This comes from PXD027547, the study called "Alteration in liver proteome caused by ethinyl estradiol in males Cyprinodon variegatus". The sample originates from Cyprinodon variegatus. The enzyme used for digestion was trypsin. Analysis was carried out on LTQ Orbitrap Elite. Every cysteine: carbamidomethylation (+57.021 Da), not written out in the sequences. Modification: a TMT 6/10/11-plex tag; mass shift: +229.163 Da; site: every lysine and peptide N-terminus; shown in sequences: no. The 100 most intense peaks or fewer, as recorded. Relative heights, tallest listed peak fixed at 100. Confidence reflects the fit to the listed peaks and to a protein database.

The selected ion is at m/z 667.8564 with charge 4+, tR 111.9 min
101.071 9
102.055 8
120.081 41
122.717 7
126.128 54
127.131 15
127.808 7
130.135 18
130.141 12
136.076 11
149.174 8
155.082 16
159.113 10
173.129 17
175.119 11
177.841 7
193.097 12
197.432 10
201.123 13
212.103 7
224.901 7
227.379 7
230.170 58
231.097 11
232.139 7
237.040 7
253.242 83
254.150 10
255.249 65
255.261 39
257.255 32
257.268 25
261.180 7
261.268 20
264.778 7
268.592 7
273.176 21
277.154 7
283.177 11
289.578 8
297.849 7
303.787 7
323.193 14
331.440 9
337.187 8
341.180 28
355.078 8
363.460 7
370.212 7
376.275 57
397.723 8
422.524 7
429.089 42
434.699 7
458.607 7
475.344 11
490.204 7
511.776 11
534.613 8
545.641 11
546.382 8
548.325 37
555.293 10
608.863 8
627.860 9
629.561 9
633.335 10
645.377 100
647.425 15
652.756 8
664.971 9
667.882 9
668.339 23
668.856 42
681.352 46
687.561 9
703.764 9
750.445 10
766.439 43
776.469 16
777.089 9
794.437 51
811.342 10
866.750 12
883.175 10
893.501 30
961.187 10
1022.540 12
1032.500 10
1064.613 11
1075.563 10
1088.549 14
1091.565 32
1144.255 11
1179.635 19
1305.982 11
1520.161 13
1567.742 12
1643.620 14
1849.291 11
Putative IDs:
1) HEGAGIVESVGPGVTEFQPGDK [0.90]
Modifications: only the fixed ones
Elemental formula: C112[13C]8H188N28[15N]2O38
Share of listed intensity explained: 42%
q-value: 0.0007
Precursor neutral mass: 2667.396 Da
Cleavage: one end was not made by the enzyme
Fragment matches:
ion	m/z
Q immonium	101.071
E immonium	102.055
F immonium	120.081
reporter	126.128
reporter	127.131
reporter	130.135
reporter	130.141
int(GPG)	212.103
intact tag	230.170
int(VGP)	254.150
b3 2+	277.154
y4 2+	323.193
b5 2+	341.180
y1	376.275
b6 2+	397.723
b8 2+	511.776
y3	548.325
b9 2+	555.293
b11 2+	633.335
y4	645.377
b5	681.352
a6	766.439
b6	794.437
b7	893.501
b8	1022.540
b9-H2O	1091.565